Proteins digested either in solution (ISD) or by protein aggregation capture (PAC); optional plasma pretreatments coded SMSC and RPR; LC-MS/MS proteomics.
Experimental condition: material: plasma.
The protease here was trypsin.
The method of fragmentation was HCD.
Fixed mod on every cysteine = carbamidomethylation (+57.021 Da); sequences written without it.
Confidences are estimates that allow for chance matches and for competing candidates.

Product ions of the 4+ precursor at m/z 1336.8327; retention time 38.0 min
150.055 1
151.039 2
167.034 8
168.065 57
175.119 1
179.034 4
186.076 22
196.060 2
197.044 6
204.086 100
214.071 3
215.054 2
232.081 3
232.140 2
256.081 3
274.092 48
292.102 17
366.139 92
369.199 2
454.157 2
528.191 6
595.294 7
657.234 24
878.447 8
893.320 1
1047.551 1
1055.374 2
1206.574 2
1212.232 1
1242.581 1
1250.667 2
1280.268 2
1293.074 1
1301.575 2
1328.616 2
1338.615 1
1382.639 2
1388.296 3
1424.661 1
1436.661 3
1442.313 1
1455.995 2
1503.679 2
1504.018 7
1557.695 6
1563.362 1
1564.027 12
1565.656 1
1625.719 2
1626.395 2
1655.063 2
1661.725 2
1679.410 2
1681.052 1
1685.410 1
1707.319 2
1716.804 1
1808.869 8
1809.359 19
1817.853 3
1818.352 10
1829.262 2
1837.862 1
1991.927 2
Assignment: unassigned
Measured neutral mass: 5343.302 Da